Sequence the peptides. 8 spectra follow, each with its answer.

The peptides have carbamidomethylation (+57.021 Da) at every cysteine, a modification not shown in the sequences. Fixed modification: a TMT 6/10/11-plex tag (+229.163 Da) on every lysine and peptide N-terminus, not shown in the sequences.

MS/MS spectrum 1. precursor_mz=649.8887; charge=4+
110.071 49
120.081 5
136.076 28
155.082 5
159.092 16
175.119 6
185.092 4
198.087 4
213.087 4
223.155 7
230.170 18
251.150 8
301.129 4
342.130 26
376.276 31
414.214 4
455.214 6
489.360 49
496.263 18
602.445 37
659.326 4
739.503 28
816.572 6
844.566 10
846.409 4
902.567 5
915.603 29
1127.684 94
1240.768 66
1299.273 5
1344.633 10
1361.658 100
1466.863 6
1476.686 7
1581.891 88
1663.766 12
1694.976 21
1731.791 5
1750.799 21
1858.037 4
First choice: SKGLAPDLPEDLYHLIK
Conf.: 99%
Precursor mass error: +0.5 ppm
Bonds covered: 11 of 16
Organism: Homo sapiens
Observed mass: 2595.526 Da
Residues whose order the peaks leave open: S1-L4, P6-D7, P9-E10
Identified fragments: imm. H 110.071; imm. Y 136.076; int(PD-CO) 185.092; int(PD) 213.087; int(HL-CO) 223.155; intact tag 230.170; int(HL) 251.150; int(YH) 301.129; int(PED) 342.130; y1 376.276; int(LYH) 414.214; int(DLPE) 455.214; y2 489.360; y3 602.445; y4 739.503; a4 816.572; b4 844.566; y5 902.567; b5 915.603; b7 1127.684; b8 1240.768; b10 1466.863; b11 1581.891; b12 1694.976; b13 1858.037

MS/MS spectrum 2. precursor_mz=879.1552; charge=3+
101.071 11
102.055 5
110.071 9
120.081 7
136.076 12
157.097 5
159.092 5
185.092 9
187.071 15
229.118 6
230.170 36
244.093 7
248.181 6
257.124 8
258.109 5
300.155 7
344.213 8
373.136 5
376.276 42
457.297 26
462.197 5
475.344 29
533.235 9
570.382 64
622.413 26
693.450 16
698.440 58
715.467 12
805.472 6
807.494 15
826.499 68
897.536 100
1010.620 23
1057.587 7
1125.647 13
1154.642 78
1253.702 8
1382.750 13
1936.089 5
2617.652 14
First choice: NIIQQAIDAGEVPSYNAFVK
Conf.: 99%
Precursor mass error: +0.6 ppm
Bonds covered: 17 of 19
Organism: Homo sapiens
Observed mass: 2634.444 Da
Residues whose order the peaks leave open: A9-G10, S14-Y15
Identified fragments: imm. Q 101.071; imm. E 102.055; imm. F 120.081; imm. Y 136.076; int(PS-CO) 157.097; int(PS) 185.092; int(DA) 187.071; int(ID) 229.118; intact tag 230.170; int(DAG) 244.093; int(QQ) 257.124; int(AGE) 258.109; int(AID) 300.155; b1 344.213; int(DAGE) 373.136; y1 376.276; b2 457.297; int(PSYN) 462.197; y2 475.344; int(PSYNA) 533.235; b3 570.382; y3 622.413; y4 693.450; b4 698.440; y5 807.494; b5 826.499; b6 897.536; b7 1010.620; y7 1057.587; b8 1125.647; y8 1154.642; b10 1253.702; b11 1382.750

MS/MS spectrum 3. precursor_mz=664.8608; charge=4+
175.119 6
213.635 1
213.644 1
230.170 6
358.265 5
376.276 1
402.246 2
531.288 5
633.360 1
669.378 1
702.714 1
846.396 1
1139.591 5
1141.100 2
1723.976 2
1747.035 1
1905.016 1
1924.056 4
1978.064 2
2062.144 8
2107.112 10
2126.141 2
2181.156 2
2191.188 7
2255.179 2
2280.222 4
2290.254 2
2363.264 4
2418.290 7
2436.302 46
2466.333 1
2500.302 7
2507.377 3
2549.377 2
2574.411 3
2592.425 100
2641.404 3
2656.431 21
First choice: M[Oxidation]VQEAEKYKAEDEVQR
Conf.: 90%
Precursor mass error: -0.2 ppm
Bonds covered: 8 of 15
Organism: Homo sapiens
Observed mass: 2655.414 Da
Residues whose order the peaks leave open: Q3-E4, A5-E6, K7-K9, A10-D12, V14-Q15
Identified fragments: y1 175.119; intact tag 230.170; y3 402.246; y4 531.288; b4-CH4SO 669.378; y7 846.396; y10 1723.976; b9-CH4SO 1747.035; y12 1924.056; b12-CH4SO 2062.144; b12 2126.141; y14 2181.156; b13-CH4SO 2191.188; b13 2255.179; y15 2280.222; b14-CH4SO 2290.254; precursor 2656.431

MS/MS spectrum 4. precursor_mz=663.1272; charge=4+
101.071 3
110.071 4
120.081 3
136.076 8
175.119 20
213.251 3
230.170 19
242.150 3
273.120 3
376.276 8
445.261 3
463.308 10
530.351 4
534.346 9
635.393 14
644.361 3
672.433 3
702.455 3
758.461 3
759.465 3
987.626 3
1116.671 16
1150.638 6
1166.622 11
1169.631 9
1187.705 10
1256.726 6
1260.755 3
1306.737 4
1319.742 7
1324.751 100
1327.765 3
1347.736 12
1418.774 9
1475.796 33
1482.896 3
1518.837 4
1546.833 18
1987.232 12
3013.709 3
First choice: KDATLEACAGALQNLTASK
Conf.: 99%
Precursor mass error: +0.8 ppm
Bonds covered: 12 of 18
Organism: Homo sapiens
Observed mass: 2648.480 Da
Residues whose order the peaks leave open: K1-D2, A3-L5, L12-L15
Identified fragments: imm. Q 101.071; intact tag 230.170; int(GAL) 242.150; y1 376.276; y2 463.308; y3 534.346; y4 635.393; b2 702.455; b5 987.626; b6 1116.671; b7 1187.705; a8 1319.742; b8 1347.736; b9 1418.774; b10 1475.796; a11 1518.837; b11 1546.833

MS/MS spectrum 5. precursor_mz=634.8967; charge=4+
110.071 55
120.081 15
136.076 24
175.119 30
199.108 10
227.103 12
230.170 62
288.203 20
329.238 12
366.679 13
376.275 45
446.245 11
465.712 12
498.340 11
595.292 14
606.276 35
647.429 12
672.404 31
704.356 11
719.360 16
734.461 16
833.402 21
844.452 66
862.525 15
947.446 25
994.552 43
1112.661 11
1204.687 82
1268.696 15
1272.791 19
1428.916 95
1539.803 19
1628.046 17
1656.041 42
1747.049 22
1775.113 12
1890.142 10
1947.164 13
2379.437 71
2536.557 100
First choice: AAGKGKLDVQFSGLTK
Conf.: 90%
Precursor mass error: +0.7 ppm
Bonds covered: 6 of 15
Organism: Homo sapiens
Observed mass: 2535.558 Da
Residues whose order the peaks leave open: A1-D8, V9-Q10, L14-T15
Identified fragments: imm. F 120.081; intact tag 230.170; y1 376.275; y4 647.429; y5 734.461; b8 1428.916; a10 1628.046; b10 1656.041; b12 1890.142; b13 1947.164; precursor 2536.557

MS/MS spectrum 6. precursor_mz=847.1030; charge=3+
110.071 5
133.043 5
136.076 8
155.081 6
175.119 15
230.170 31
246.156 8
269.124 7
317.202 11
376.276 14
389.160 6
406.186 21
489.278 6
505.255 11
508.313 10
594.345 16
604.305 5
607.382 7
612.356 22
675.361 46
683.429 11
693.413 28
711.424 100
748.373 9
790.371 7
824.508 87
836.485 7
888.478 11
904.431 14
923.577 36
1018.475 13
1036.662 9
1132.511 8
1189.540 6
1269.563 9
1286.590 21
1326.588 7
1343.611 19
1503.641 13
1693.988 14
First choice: SPPTVLVICGPGNNGGDGLVCAR
Conf.: 99%
Precursor mass error: -0.5 ppm
Bonds covered: 17 of 22
Organism: Homo sapiens
Observed mass: 2538.287 Da
Residues whose order the peaks leave open: P2-T4, G15-D17, G18-L19
Identified fragments: imm. C(cam) 133.043; int(GP) 155.081; y1 175.119; intact tag 230.170; y2 246.156; int(PGN) 269.124; b1 317.202; y3-NH3 389.160; y3 406.186; y4 505.255; int(PPTVL) 508.313; b4-H2O 594.345; int(PPTVLV) 607.382; b4 612.356; y6 675.361; a5 683.429; b5-H2O 693.413; b5 711.424; b6 824.508; y9 904.431; b7 923.577; y10 1018.475; b8 1036.662; y11 1132.511; y12 1189.540; y13-NH3 1269.563; y13 1286.590; y14-NH3 1326.588; y14 1343.611; y15 1503.641

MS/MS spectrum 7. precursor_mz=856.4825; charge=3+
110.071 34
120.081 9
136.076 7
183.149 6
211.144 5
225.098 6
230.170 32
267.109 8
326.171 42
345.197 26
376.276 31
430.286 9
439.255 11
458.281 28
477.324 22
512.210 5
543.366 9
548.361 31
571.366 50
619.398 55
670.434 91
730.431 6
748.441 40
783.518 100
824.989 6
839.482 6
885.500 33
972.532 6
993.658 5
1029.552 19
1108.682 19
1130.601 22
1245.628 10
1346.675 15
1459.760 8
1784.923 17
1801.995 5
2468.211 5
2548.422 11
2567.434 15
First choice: DILVLPLDLTDTGSHEAATK
Conf.: 99%
Precursor mass error: -0.1 ppm
Bonds covered: 18 of 19
Organism: Homo sapiens
Observed mass: 2566.426 Da
Residues whose order the peaks leave open: P6-L7
Identified fragments: imm. H 110.071; int(LP-CO) 183.149; int(LP) 211.144; int(SH) 225.098; intact tag 230.170; int(HE) 267.109; int(PLD) 326.171; b1 345.197; y1 376.276; a2 430.286; int(LPLD) 439.255; b2 458.281; y2 477.324; a3 543.366; y3 548.361; b3 571.366; y4 619.398; b4 670.434; y5-H2O 730.431; y5 748.441; b5 783.518; y6 885.500; y7 972.532; b7 993.658; y8 1029.552; b8 1108.682; y9 1130.601; y10 1245.628; y11 1346.675; y12 1459.760; y15 1784.923; b15-H2O 1801.995; precursor 2567.434

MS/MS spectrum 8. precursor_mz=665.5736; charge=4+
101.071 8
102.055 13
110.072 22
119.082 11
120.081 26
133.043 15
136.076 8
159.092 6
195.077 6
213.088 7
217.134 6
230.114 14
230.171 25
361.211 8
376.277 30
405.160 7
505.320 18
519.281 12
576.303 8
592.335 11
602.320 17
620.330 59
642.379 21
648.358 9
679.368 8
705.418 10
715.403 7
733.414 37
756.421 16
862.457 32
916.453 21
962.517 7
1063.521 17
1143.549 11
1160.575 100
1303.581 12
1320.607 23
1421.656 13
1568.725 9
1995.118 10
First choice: MTGTLETQFTCPFCNHEK
Conf.: 99%
Precursor mass error: +0.3 ppm
Bonds covered: 15 of 17
Organism: Homo sapiens
Observed mass: 2658.265 Da
Residues whose order the peaks leave open: T2-G3, T7-Q8
Identified fragments: imm. Q 101.071; imm. E 102.055; imm. H 110.072; imm. F 120.081; imm. C(cam) 133.043; int(TQ) 230.114; intact tag 230.171; b1 361.211; y1 376.277; int(CPF) 405.160; y2 505.320; b3 519.281; a4 592.335; b4-H2O 602.320; b4 620.330; y3 642.379; a5 705.418; b5-H2O 715.403; b5 733.414; y4 756.421; b6 862.457; y5 916.453; y6 1063.521; y7-NH3 1143.549; y7 1160.575; y8-NH3 1303.581; y8 1320.607; y9 1421.656; y10 1568.725

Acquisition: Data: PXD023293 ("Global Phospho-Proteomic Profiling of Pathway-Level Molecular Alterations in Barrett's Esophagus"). Material from Homo sapiens was analysed. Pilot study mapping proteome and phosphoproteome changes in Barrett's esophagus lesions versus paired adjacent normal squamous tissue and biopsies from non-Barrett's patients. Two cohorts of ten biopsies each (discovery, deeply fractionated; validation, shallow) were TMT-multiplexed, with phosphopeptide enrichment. Proteolysis was carried out with trypsin. Acquisition was done on Q Exactive HF-X. The software merged each recognised isotope cluster into one peak at charge 1.